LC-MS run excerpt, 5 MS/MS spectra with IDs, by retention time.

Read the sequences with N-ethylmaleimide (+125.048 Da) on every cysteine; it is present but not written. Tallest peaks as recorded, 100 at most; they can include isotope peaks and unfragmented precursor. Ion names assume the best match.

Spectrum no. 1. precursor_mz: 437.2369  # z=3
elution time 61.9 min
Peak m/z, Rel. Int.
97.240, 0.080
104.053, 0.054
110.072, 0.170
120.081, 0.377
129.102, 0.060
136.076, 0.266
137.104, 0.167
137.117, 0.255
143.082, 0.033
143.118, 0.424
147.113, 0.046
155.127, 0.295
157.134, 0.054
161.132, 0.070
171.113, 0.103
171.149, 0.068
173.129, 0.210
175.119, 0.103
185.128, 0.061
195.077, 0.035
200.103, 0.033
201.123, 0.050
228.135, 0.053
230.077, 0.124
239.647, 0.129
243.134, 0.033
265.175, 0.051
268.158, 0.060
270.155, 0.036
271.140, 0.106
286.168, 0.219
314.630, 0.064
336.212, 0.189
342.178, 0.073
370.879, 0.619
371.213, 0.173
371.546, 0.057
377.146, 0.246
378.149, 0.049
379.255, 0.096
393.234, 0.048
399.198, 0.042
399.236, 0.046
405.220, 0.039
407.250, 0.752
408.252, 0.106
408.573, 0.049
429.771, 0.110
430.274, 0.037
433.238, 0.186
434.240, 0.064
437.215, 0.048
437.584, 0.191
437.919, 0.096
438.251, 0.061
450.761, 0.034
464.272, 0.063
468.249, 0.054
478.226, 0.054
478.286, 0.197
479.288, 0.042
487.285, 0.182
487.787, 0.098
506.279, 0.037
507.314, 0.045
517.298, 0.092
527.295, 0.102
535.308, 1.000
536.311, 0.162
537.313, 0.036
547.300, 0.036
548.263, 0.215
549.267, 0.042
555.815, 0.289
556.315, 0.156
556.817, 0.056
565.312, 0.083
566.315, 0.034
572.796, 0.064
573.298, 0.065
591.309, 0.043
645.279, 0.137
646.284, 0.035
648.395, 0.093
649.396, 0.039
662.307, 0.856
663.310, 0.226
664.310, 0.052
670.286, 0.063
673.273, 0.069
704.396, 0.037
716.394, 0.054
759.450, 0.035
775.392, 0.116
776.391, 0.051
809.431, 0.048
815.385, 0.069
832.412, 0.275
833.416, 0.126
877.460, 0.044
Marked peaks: 155.127 y1, 286.168 y2, 433.238 y3, 548.263 y4, 662.307 y5, 775.392 y6, 832.412 y7, 265.175 b3, 336.212 b4, 407.250 b5, 478.286 b6, 239.647 b6 2+, 535.308 b7, 268.158 b7 2+, 648.395 b8, 877.460 b10, 137.117 y1-H2O, 645.279 y5-NH3, 815.385 y7-NH3, 517.298 b7-H2O, 379.255 a5, 507.314 a7, 143.082 int. AA, 143.118 int. GL-CO, 171.113 int. GL, 200.103 int. GAA, 228.135 int. LN, 230.077 int. ND, 271.140 int. GAAA, 377.146 int. NDF, 104.053 imm. M, 120.081 imm. F, 378.149 int. NDF isotope, 408.252 b5 isotope, 434.240 y3 isotope, 479.288 b6 isotope, 536.311 b7 isotope, 537.313 b7 2nd isotope, 549.267 y4 isotope, 646.284 y5-NH3 isotope, 649.396 b8 isotope, 663.310 y5 isotope, 664.310 y5 2nd isotope, 776.391 y6 isotope, 833.416 y7 isotope
Rank 1: K[Label:13C(6)15N(2)]GAAAAGLNDFMK[Label:13C(6)15N(2)]
Certainty: 0.99
Other contenders: none in contention
Molecular formula: C44[13C]12H92N12[15N]4O17S
Precursor mass error: +4.4 ppm
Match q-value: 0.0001
From protein: Stress-induced-phosphoprotein 1 (Stip1, Q9VPN5)
Order not fixed by the main ion series: K1-A3

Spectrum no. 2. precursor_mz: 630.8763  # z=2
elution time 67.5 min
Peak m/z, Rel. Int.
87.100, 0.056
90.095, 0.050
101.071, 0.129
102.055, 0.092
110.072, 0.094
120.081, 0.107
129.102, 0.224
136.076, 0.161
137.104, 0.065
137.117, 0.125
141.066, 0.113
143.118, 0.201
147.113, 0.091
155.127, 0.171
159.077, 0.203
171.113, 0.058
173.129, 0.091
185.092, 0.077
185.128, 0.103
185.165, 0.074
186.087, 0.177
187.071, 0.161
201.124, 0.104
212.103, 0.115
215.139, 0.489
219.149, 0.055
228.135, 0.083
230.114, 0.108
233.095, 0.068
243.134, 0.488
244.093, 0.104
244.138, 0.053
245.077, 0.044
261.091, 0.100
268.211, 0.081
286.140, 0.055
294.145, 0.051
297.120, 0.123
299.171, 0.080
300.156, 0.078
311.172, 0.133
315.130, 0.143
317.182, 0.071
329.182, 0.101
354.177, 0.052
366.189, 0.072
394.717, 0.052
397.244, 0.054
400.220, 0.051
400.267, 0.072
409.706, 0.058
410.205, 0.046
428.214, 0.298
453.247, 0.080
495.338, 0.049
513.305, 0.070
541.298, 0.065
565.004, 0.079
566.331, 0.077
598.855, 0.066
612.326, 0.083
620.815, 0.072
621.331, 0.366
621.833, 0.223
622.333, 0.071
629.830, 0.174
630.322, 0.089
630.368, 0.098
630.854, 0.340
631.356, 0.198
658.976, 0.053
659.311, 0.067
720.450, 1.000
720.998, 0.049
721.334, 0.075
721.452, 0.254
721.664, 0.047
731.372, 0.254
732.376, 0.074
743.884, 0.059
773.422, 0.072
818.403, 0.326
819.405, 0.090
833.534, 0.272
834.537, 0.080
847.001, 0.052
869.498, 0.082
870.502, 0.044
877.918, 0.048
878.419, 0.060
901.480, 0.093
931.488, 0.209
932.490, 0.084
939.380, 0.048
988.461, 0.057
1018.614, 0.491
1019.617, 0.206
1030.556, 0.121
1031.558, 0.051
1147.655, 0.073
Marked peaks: 155.127 y1, 268.211 y2, 495.338 y4, 720.450 y6, 833.534 y7, 1018.614 y9, 1147.655 y10, 243.134 b2, 300.156 b3, 428.214 b4, 541.298 b5, 137.117 y1-H2O, 621.331 b6-NH3, 215.139 a2, 400.220 a4, 513.305 a5, 297.120 int. EGQ-H2O, 299.171 int. GQL, 315.130 int. EGQ, 354.177 int. PQQ, 453.247 int. PQQV, 566.331 int. PQQVI, 101.071 imm. Q, 102.055 imm. E, 244.138 b2 isotope, 622.333 b6-NH3 isotope, 721.452 y6 isotope, 834.537 y7 isotope, 1019.617 y9 isotope
Rank 1: IEGQLPQQVIK[Label:13C(6)15N(2)]
Certainty: 0.99
Other contenders: none in contention
Molecular formula: C50[13C]6H97N13[15N]2O17
Precursor mass error: +4.1 ppm
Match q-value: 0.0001
From protein: Splicing factor SRp54 (Srp54, O61646)
Order not fixed by the main ion series: P6-Q7, Q8-V9

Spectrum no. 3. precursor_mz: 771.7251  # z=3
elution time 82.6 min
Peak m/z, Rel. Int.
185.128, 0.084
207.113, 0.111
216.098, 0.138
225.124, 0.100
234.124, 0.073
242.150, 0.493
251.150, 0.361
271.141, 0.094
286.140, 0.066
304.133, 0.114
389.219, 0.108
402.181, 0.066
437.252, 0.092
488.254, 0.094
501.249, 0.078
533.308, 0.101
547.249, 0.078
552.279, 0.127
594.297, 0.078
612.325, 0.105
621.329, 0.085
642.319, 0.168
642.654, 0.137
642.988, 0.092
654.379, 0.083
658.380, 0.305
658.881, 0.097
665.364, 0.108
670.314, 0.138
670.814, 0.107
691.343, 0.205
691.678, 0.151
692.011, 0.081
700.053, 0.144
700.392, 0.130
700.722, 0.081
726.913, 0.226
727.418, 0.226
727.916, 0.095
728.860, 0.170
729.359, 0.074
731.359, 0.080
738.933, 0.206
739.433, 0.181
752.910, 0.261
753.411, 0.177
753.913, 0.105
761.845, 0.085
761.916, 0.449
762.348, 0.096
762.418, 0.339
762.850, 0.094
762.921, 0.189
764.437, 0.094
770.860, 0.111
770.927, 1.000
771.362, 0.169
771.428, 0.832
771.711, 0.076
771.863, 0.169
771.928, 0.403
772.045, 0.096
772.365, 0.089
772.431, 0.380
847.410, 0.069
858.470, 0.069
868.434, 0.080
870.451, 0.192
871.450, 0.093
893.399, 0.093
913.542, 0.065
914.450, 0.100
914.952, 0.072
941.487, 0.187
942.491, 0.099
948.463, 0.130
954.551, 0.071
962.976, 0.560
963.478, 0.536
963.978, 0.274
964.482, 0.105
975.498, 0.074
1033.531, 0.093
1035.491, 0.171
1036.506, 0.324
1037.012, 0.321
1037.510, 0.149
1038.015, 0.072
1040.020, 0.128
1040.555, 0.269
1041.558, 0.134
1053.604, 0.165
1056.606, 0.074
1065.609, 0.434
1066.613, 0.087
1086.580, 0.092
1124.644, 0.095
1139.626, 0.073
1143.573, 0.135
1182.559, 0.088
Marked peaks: 185.128 y1, 594.297 y5, 731.359 y6, 1143.573 y10, 728.860 y14 2+, 914.450 y18 2+, 962.976 y19 2+, 642.319 y19 3+, 1036.506 y20 2+, 242.150 b2, 389.219 b3, 691.343 y13-H2O 2+, 225.124 b2-NH3, 948.463 b19-H2O 2+, 271.141 int. NVG, 642.654 y19 3+ isotope, 642.988 y19 3+ 2nd isotope, 729.359 y14 2+ isotope, 914.952 y18 2+ isotope, 963.478 y19 2+ isotope, 963.978 y19 2+ 2nd isotope, 964.482 y19 2+ 3rd isotope, 1037.012 y20 2+ isotope, 1037.510 y20 2+ 2nd isotope, 1038.015 y20 2+ 3rd isotope
Rank 1: LQFPSANVGANAPLAMHGHSQR[Label:13C(6)15N(4)]
Certainty: 0.90
Other contenders: none in contention
Molecular formula: C93[13C]6H155N29[15N]4O29S
Precursor mass error: +2.7 ppm
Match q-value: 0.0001
From protein: Ribosomal protein S6 kinase (S6k, Q94533)
Order not fixed by the main ion series: L1-Q2, S5-V8, G9-A12, P13-M16, G18-Q21

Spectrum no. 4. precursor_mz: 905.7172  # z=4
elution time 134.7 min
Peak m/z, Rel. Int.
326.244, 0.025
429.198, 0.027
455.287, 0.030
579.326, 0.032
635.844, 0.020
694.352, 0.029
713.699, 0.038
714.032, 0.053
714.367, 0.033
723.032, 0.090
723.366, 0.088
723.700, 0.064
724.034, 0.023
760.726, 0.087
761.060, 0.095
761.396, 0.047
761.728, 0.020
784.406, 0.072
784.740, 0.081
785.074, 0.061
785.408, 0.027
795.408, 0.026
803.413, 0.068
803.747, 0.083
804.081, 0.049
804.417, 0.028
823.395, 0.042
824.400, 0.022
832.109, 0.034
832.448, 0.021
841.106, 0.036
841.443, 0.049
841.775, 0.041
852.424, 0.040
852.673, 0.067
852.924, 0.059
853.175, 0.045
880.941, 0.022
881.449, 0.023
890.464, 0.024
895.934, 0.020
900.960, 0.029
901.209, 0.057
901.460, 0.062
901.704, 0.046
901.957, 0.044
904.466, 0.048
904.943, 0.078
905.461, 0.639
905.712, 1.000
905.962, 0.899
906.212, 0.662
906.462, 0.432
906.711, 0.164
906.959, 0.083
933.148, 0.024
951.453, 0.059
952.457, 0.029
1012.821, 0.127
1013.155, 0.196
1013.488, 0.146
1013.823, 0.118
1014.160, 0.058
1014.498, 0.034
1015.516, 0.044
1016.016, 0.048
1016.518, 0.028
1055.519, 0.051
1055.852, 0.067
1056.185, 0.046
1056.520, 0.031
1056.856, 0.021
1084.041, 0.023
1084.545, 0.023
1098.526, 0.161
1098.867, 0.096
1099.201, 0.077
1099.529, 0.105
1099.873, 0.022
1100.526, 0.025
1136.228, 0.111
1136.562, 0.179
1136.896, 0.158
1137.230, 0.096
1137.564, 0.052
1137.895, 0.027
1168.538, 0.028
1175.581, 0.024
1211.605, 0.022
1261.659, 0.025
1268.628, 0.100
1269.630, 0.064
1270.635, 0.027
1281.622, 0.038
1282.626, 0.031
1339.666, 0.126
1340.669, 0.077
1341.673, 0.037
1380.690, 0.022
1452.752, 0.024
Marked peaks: 579.326 y4, 694.352 y5, 823.395 y6, 951.453 y7, 1098.526 y8, 1211.605 y9, 1268.628 y10, 1339.666 y11, 1452.752 y12, 795.408 y13 2+, 852.924 y14 2+, 1012.821 y27 3+, 1055.519 y28 3+, 1136.228 y30 3+, 852.424 y30 4+, 326.244 b3, 455.287 b4, 635.844 b11 2+, 1015.516 b19 2+, 1084.041 b20 2+, 723.032 b20 3+, 760.726 b21 3+, 784.406 b22 3+, 803.413 b23 3+, 841.106 b24 3+, 900.960 precursor-H2O 4+, 901.209 precursor-NH3 4+, 905.461 precursor 4+, 723.366 b20 3+ isotope, 723.700 b20 3+ 2nd isotope, 724.034 b20 3+ 3rd isotope, 761.060 b21 3+ isotope, 761.396 b21 3+ 2nd isotope, 761.728 b21 3+ 3rd isotope, 784.740 b22 3+ isotope, 785.074 b22 3+ 2nd isotope, 785.408 b22 3+ 3rd isotope, 803.747 b23 3+ isotope, 804.081 b23 3+ 2nd isotope, 804.417 b23 3+ 3rd isotope, 824.400 y6 isotope, 841.443 b24 3+ isotope, 841.775 b24 3+ 2nd isotope, 852.673 y30 4+ isotope, 901.460 precursor-NH3 4+ isotope, 901.704 precursor-NH3 4+ 2nd isotope, 901.957 precursor-NH3 4+ 3rd isotope, 905.712 precursor 4+ isotope, 905.962 precursor 4+ 2nd isotope, 906.212 precursor 4+ 3rd isotope, 952.457 y7 isotope, 1013.155 y27 3+ isotope, 1013.488 y27 3+ 2nd isotope, 1013.823 y27 3+ 3rd isotope, 1016.016 b19 2+ isotope, 1016.518 b19 2+ 2nd isotope, 1055.852 y28 3+ isotope, 1056.185 y28 3+ 2nd isotope, 1056.520 y28 3+ 3rd isotope, 1084.545 b20 2+ isotope, 1099.529 y8 isotope, 1100.526 y8 2nd isotope, 1136.562 y30 3+ isotope, 1136.896 y30 3+ 2nd isotope, 1137.230 y30 3+ 3rd isotope, 1269.630 y10 isotope, 1270.635 y10 2nd isotope, 1340.669 y11 isotope, 1341.673 y11 2nd isotope
Rank 1: VIIEKPFGRDDASSQALSDHLAGLFQEDQLYR isolated at M+1
Certainty: 0.98
Other contenders: none in contention
Molecular formula: C160H248N44O52
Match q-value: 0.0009
From protein: Glucose-6-phosphate 1-dehydrogenase (G6pd, P12646)
Order not fixed by the main ion series: V1-I2, P6-D11, A12-S18, Q29-R32

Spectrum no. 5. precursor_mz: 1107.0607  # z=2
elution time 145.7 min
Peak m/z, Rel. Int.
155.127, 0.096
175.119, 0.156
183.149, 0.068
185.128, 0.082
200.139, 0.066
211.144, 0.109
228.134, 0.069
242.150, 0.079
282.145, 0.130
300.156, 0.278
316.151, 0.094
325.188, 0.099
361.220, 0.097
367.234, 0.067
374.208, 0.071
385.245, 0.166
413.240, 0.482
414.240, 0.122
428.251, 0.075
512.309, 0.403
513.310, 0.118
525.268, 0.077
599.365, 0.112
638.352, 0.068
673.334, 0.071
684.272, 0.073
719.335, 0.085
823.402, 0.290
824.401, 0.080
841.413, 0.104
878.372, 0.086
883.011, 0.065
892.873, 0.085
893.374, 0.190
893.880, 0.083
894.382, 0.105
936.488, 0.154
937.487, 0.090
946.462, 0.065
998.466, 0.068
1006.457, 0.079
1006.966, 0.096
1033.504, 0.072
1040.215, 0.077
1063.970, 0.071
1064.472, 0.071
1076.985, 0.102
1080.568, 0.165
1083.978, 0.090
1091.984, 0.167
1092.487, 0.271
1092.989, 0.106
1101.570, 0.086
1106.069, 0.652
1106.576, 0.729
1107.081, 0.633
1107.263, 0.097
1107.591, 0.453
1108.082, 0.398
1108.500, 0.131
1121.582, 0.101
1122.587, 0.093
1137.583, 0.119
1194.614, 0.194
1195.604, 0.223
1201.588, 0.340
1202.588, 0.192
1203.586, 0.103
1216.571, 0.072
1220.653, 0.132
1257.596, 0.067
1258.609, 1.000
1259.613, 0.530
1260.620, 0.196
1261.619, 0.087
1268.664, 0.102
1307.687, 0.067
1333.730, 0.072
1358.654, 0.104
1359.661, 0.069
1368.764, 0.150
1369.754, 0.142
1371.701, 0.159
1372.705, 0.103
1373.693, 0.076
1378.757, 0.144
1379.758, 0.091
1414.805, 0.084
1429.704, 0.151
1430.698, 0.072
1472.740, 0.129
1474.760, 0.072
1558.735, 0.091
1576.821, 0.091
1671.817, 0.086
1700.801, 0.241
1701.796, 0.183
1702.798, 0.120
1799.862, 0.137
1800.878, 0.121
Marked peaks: 155.127 y1, 599.365 y5, 1080.568 y9, 1358.654 y11, 1429.704 y12, 1558.735 y13, 1671.817 y14, 1799.862 y15, 242.150 b2, 525.268 b5-NH3, 638.352 b6-NH3, 1359.661 y11 isotope, 1430.698 y12 isotope, 1800.878 y15 isotope
Rank 1: QIATQLEAYDGPVCPFLSK[Label:13C(6)15N(2)]
Certainty: 0.90
Other contenders: none in contention
Molecular formula: C94[13C]6H153N21[15N]2O31S
Precursor mass error: +4.6 ppm
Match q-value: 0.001
Order not fixed by the main ion series: Q1-I2, A3-T4, Y9-D10, G11-C14, P15-S18

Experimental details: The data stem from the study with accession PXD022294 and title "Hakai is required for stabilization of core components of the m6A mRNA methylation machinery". The sample material stems from Drosophila melanogaster. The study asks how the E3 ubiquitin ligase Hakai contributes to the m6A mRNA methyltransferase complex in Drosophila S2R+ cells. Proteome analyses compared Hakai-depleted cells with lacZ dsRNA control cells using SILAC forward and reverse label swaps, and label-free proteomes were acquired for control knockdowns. Sample details: strain: S2R+; material: cells; silac mix: Hakai knockdown (heavy) vs lacZ control knockdown (light), forward. Proteolysis was carried out with trypsin. Instrument and fragmentation method: Q Exactive Plus, HCD.